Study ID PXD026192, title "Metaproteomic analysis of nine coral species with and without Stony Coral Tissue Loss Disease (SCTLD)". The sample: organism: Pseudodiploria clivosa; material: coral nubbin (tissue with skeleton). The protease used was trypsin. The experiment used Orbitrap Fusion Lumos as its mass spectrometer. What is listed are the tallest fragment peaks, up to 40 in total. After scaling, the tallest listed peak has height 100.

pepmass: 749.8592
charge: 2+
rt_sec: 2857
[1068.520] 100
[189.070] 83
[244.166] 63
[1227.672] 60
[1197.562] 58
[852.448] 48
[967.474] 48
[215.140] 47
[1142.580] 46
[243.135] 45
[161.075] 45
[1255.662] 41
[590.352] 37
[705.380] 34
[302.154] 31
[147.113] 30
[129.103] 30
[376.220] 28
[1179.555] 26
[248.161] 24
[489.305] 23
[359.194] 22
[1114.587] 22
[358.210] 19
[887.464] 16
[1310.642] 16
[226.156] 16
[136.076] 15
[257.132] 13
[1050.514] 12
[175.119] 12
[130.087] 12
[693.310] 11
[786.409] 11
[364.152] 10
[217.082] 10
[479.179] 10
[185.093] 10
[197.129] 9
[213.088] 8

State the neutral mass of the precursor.
M = (m/z − 1.00728) × 2 = 1497.704 Da.

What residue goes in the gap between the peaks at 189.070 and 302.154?
gap=113.084; residue=leucine or isoleucine (L/I); residue mass=113.084

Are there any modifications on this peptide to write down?
Yes, namely deamidation on N6 and deamidation on N8.

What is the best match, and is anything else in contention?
{"GMLETN(deam)FN(deam)TLQTK": 0.99}

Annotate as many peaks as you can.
{"129.103": "y1-H2O", "130.087": "y1-NH3", "147.113": "y1", "161.075": "a2", "189.070": "b2", "197.129": "internal TL-H2O", "215.140": "internal TL", "217.082": "internal TN(deam)", "243.135": "internal LE", "248.161": "y2", "302.154": "b3", "358.210": "y3-H2O", "359.194": "y3-NH3", "364.152": "internal TN(deam)F", "376.220": "y3", "479.179": "internal TN(deam)FN(deam)", "489.305": "y4", "590.352": "y5", "705.380": "y6", "852.448": "y7", "967.474": "y8", "1050.514": "y9-H2O", "1068.520": "y9", "1179.555": "y10-H2O", "1197.562": "y10", "1310.642": "y11"}

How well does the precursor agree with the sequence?
Expected m/z 749.8583; deviation +1.2 ppm.